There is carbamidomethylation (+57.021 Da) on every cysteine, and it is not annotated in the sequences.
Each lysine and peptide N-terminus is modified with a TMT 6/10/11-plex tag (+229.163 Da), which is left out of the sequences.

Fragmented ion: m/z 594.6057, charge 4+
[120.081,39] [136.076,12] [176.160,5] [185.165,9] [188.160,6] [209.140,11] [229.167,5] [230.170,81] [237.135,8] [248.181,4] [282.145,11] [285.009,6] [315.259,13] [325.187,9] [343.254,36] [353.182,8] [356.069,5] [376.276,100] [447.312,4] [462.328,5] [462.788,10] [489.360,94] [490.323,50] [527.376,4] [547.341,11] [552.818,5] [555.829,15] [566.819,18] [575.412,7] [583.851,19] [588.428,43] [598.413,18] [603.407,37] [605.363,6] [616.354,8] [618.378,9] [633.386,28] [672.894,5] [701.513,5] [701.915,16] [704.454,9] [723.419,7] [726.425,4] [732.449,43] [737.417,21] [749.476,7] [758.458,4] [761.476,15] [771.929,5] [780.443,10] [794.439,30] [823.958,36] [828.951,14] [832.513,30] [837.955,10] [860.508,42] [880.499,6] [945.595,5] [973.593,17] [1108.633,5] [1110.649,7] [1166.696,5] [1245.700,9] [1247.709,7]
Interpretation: LFLEQIHVLENSLVLK + a sodium ion in place of a proton (+21.982 Da) (site open) (prob. 90%)
Neutral mass: 2374.394 Da
Annotation: 120.081 (immonium F), 209.140 (int HV-CO), 230.170 (whole tag), 237.135 (int HV), 315.259 (a1), 343.254 (b1), 376.276 (y1), 462.328 (a2), 489.360 (y2), 490.323 (b2), 555.829 (b7^2), 575.412 (a3), 583.851 (y8^2), 588.428 (y3), 603.407 (b3), 605.363 (b8^2), 633.386 (y9^2), 701.513 (y4), 701.915 (y10^2), 704.454 (a4), 732.449 (b4), 737.417 (b10^2), 758.458 (y11^2), 794.439 (b11^2), 828.951 (b12-H2O^2), 832.513 (a5), 837.955 (b12^2), 860.508 (b5), 945.595 (a6), 973.593 (b6), 1110.649 (b7), 1166.696 (y8)

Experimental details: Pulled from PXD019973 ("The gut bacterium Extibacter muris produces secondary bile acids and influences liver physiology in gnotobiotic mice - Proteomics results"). Source organism: Mus musculus. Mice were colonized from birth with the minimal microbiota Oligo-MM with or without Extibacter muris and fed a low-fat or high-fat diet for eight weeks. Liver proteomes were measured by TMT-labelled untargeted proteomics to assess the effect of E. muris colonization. The protein sample was treated with trypsin for digestion. MS instrument: Q Exactive HF.